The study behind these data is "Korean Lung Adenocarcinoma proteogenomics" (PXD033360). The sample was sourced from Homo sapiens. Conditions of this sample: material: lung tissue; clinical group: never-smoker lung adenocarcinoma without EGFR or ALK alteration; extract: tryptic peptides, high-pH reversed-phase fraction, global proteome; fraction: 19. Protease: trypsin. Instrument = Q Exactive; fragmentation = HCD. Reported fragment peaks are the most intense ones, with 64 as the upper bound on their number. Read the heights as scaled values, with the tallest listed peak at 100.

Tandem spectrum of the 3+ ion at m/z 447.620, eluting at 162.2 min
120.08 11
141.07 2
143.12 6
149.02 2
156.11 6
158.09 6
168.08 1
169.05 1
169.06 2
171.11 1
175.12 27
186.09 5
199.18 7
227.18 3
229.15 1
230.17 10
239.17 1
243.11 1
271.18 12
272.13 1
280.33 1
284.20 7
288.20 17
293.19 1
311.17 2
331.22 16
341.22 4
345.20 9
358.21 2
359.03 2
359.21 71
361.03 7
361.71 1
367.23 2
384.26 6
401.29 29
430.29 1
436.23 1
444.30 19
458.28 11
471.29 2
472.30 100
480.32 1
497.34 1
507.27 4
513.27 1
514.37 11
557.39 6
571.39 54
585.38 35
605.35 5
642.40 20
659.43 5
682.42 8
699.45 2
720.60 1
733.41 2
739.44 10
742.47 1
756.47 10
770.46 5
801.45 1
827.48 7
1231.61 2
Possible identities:
#1 (+229.16)-ELLGQGLLLR (prob. 0.99)
Mods: a TMT 6/10/11-plex tag on the N-terminus
Elemental formula: C58[13C]4H110N15[15N]O16
Explained intensity: 84%
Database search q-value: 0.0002
Precursor neutral mass: 1339.838 Da
Marked peaks:
| m/z | ion |
|---|---|
| 143.12 | internal LG-CO |
| 158.09 | y(1)-NH3 |
| 171.11 | internal LG |
| 175.12 | y(1) |
| 186.09 | internal GQ |
| 199.18 | internal LL-CO |
| 227.18 | internal LL |
| 230.17 | intact tag |
| 243.11 | internal GQG |
| 271.18 | y(2)-NH3 |
| 284.20 | internal LLG |
| 288.20 | y(2) |
| 331.22 | a(1) |
| 359.21 | b(1) |
| 384.26 | y(3)-NH3 |
| 401.29 | y(3) |
| 444.30 | a(2) |
| 472.30 | b(2) |
| 497.34 | y(4)-NH3 |
| 514.37 | y(4) |
| 557.39 | a(3) |
| 571.39 | y(5) |
| 585.38 | b(3) |
| 642.40 | b(4) |
| 682.42 | y(6)-NH3 |
| 699.45 | y(6) |
| 739.44 | y(7)-NH3 |
| 756.47 | y(7) |
| 770.46 | b(5) |
| 827.48 | b(6) |
Likely also present: (+229.16)-DLFQVAFNR (3+), giving y(3) 436.23, b(2) 458.28, y(4) 507.27, b(3) 605.35, b(4) 733.41